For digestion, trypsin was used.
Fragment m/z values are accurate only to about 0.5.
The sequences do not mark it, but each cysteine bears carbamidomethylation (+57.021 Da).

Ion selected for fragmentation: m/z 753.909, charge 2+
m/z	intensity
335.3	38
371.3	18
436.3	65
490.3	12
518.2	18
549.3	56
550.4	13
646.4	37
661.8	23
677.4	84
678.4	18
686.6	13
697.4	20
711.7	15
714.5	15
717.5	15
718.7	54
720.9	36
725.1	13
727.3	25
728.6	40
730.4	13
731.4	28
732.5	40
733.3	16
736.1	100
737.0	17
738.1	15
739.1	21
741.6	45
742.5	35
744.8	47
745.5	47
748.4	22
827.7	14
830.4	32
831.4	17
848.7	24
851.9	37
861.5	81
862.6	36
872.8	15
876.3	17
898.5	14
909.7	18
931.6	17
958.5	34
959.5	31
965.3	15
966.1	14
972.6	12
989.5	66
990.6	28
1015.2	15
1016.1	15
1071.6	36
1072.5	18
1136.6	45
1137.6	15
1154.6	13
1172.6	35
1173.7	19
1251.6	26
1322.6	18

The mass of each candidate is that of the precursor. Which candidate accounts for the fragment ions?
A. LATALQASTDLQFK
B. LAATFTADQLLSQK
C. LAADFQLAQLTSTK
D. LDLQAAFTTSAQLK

Choice C, LAADFQLAQLTSTK. Per candidate, the matched b and y ions number 5 for A, 5 for B, 19 for C and 3 for D.

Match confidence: very strong, 99%
Ion assignments: 335.3 -> y3 | 371.3 -> b4 | 436.3 -> y4 | 490.3 -> a5 | 518.2 -> b5 | 549.3 -> y5 | 550.4 -> y5 iso1 | 646.4 -> b6 | 661.8 -> y12^2 | 677.4 -> y6 | 678.4 -> y6 iso1 | 697.4 -> y13^2 | 730.4 -> y7-18 | 731.4 -> y7-17 or a7 | 744.8 -> precursor-18^2 | 748.4 -> y7 | 830.4 -> b8 | 831.4 -> b8 iso1 | 861.5 -> y8 | 862.6 -> y8 iso1 | 958.5 -> b9 | 972.6 -> y9-17 | 989.5 -> y9 | 990.6 -> y9 iso1 | 1071.6 -> b10 | 1072.5 -> b10 iso1 | 1136.6 -> y10 | 1137.6 -> y10 iso1 | 1154.6 -> b11-18 | 1172.6 -> b11 | 1173.7 -> b11 iso1 | 1251.6 -> y11 | 1322.6 -> y12